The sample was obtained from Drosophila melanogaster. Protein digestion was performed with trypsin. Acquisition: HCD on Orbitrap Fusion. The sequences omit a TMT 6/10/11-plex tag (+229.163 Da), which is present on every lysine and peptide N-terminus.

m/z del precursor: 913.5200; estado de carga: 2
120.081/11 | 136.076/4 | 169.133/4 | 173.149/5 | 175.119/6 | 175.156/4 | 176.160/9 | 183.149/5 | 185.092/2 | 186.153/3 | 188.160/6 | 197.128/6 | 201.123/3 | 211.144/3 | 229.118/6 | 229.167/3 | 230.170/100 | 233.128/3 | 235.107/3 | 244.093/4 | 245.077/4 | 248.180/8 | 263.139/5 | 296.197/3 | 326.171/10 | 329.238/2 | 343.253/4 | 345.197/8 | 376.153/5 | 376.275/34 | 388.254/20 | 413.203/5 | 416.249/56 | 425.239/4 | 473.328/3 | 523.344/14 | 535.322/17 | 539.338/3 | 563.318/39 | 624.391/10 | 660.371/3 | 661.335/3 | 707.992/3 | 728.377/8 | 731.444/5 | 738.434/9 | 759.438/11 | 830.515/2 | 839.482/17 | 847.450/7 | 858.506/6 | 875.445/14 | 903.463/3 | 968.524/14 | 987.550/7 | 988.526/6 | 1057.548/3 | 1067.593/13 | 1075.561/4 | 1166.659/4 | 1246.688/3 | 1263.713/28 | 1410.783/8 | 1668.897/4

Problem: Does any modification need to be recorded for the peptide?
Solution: No reportable modification.

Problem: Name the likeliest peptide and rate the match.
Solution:
1) WFPVVETNTFK (prob. 0.99)

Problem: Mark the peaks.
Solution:
y1+	376.275
y2+	523.344
y3+	624.391
y4+	738.434
y5+	839.482
y6+	968.524
y7+	1067.593
y8+	1166.659
y9+	1263.713
y10+	1410.783
b1+	416.249
b2+	563.318
b3+	660.371
b4+	759.438
b5+	858.506
b6+	987.550
y9-NH3+	1246.688
a1+	388.254
a2+	535.322
a4+	731.444
a5+	830.515
internal-PV-CO	169.133
internal-PV	197.128
internal-VE-CO	201.123
internal-VE	229.118
internal-PVV	296.197
internal-PVVE	425.239
Imm-F	120.081
cleaved tag	230.170

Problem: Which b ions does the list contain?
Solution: b1, b2, b3, b4, b5 and b6.

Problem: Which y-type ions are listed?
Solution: y1, y2, y3, y4, y5, y6, y7, y8, y9 and y10.

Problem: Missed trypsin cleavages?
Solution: No missed cleavages.